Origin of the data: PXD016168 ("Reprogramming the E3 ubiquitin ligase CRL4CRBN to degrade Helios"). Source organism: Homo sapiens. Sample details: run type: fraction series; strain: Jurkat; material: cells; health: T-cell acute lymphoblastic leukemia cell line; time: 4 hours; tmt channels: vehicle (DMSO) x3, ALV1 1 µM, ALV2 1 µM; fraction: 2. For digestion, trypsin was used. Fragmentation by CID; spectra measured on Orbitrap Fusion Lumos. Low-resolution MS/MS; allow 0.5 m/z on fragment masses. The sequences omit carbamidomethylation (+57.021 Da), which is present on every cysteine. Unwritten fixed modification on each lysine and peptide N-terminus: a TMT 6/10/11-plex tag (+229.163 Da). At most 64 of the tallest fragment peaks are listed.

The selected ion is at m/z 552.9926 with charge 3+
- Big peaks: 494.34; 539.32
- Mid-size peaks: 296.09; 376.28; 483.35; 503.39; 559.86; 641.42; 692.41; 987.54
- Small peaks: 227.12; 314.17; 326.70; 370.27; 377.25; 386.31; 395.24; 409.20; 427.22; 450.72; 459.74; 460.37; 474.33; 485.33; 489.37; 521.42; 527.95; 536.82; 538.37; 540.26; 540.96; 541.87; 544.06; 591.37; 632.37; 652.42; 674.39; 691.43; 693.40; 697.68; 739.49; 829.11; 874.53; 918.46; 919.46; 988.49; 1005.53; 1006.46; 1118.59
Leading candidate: VVYTPESLYK, 0.99
Modifications: only the fixed ones
Molecular formula: C73[13C]8H127N13[15N]2O21
Error: +1.2 ppm
Cleavages seen: 6 of 9
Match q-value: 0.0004
Source protein: Schlafen family member 5 (SLFN5, Q08AF3)
Residues: 385-394
Measured neutral mass: 1655.956 Da
Matched peaks:
y2: 539.32
b7-18^2: 494.34
b9^2: 641.42
y1: 376.28
b4: 692.41
b7-18: 987.54
b7^2: 503.39
b8^2: 559.86
b3^2: 296.09
y6^2: 483.35
y2 13C: 540.26
y6-18^2: 474.33
b6: 918.46
b7: 1005.53
b7-18 13C: 988.49
b6^2: 459.74
y4^2: 370.27
b4 13C: 693.40
b3: 591.37
y3: 652.42
b4-18: 674.39
b9-18^2: 632.37
y4: 739.49
b5-18^2: 386.31
y1 13C: 377.25
b8: 1118.59
b6 13C: 919.46
b7 13C: 1006.46